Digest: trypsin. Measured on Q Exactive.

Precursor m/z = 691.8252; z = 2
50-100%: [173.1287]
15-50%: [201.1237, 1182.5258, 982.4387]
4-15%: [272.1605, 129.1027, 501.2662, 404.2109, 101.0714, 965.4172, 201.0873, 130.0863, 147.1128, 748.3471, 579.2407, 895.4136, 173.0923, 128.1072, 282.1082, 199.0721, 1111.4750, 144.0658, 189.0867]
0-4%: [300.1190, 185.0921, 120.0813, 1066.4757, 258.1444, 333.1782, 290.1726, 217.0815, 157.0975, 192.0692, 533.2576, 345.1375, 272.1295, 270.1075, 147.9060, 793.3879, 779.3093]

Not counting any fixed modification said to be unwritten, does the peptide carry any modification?
No modifications to list.

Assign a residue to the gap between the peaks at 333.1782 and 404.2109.
A gap of 71.0327 fits alanine (A), residue mass 71.0371.

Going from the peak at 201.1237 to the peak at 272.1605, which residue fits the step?
The interval measures 71.0368 and matches alanine (A), residue mass 71.0371.

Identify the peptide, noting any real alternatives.
TVAESFSQEAADK
Assignment confidence: 0.99

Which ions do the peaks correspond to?
m/z 147.1128: y_1 +K
m/z 333.1782: y_3 +AD
m/z 404.2109: y_4 +A
m/z 533.2576: y_5 +E
m/z 748.3471: y_7 +SQ
m/z 895.4136: y_8 +F
m/z 982.4387: y_9 +S
m/z 1182.5258: y_11 +AE
m/z 201.1237: b_2 +TV
m/z 272.1605: b_3 +A
m/z 129.1027: y_1-H2O
m/z 130.0863: y_1-NH3
m/z 965.4172: y_9-NH3
m/z 173.1287: a_2
m/z 173.0923: internal AE-CO
m/z 189.0867: internal ES-CO
m/z 199.0721: internal ES-H2O
m/z 201.0873: internal AE
m/z 217.0815: internal ES
m/z 345.1375: internal SQE
m/z 101.0714: immonium Q
m/z 120.0813: immonium F

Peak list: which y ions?
y1, y3, y4, y5, y7, y8, y9 and y11.